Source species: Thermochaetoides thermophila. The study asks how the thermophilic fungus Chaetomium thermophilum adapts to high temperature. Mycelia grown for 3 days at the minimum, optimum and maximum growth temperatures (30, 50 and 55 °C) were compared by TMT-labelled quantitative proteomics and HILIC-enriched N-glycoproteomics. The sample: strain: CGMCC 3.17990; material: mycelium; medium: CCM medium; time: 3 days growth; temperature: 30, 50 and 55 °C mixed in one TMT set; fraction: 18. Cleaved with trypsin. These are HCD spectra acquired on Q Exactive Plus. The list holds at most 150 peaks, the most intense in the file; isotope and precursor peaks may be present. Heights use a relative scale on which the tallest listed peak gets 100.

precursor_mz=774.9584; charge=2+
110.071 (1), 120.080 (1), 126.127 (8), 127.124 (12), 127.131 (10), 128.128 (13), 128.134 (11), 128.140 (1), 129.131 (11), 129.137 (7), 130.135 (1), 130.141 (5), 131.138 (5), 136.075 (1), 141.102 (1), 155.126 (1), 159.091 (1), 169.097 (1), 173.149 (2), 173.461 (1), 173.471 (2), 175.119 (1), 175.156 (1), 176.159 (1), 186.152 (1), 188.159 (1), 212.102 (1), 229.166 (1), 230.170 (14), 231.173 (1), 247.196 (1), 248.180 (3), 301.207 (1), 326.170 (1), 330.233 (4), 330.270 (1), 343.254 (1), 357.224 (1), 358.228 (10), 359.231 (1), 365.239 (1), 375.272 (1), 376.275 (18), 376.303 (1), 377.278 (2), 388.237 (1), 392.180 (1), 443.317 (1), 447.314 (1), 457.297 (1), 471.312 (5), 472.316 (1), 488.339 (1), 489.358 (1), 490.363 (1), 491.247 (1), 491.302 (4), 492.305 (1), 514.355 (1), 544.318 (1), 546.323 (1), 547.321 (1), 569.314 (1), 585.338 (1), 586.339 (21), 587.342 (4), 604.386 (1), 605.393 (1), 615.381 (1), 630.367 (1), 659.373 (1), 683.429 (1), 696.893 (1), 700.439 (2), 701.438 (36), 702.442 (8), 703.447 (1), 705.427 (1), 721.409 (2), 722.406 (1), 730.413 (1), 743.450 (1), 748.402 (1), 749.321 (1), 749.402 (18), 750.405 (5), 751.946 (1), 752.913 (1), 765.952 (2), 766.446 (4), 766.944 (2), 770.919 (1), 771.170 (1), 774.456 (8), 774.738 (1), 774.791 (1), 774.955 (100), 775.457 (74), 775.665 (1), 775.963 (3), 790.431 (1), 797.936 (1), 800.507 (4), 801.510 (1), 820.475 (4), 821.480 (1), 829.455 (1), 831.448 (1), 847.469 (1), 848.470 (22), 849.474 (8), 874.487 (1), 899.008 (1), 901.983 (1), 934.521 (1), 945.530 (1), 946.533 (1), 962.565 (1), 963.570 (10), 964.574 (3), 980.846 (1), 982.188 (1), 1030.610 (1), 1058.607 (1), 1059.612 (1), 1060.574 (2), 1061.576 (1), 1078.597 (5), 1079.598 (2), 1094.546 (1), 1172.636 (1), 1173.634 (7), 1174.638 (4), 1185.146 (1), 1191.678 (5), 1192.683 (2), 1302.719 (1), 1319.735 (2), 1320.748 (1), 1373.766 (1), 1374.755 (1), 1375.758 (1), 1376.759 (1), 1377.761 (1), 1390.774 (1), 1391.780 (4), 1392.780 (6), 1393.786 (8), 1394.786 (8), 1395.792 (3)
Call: [+229.1629]-QLDYVPLDK[+229.1629]
Probability correct: 90%
Monoisotopic mass: 1547.8965 Da
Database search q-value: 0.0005
Protein: Eukaryotic translation initiation factor 3 subunit B (PRT1, G0RXS6)
Organism: Chaetomium thermophilum
Stretches of unproven order: none
Peak annotations: 126.127 is reporter, 127.124 is reporter, 127.131 is reporter, 128.128 is reporter, 128.134 is reporter, 128.140 is reporter, 129.131 is reporter, 129.137 is reporter, 130.135 is reporter, 130.141 is reporter, 131.138 is reporter, 136.075 is immonium Y, 230.170 is whole tag, 231.173 is whole tag isotope, 326.170 is internal PLD, 330.233 is a1, 358.228 is b1, 359.231 is b1 isotope, 376.275 is y1, 377.278 is y1 isotope, 392.180 is internal LDY, 443.317 is a2, 471.312 is b2, 472.316 is b2 isotope, 491.247 is internal LDYV, 491.302 is y2, 492.305 is y2 isotope, 569.314 is b3-NH3, 586.339 is b3, 587.342 is b3 isotope, 604.386 is y3, 605.393 is y3 isotope, 683.429 is y4-H2O, 701.438 is y4, 702.442 is y4 isotope, 703.447 is y4 2nd isotope, 721.409 is a4, 722.406 is a4 isotope, 749.402 is b4, 750.405 is b4 isotope, 765.952 is precursor-H2O 2+, 766.446 is precursor-NH3 2+, 766.944 is precursor-NH3 2+ isotope, 774.955 is precursor 2+, 775.457 is precursor 2+ isotope, 775.963 is precursor 2+ 2nd isotope, 800.507 is y5, 801.510 is y5 isotope, 820.475 is a5, 821.480 is a5 isotope, 831.448 is b5-NH3, 848.470 is b5, 849.474 is b5 isotope, 945.530 is b6, 946.533 is b6 isotope, 963.570 is y6, 964.574 is y6 isotope, 1030.610 is a7, 1058.607 is b7, 1059.612 is b7 isotope, 1078.597 is y7, 1079.598 is y7 isotope, 1173.634 is b8, 1174.638 is b8 isotope, 1191.678 is y8, 1192.683 is y8 isotope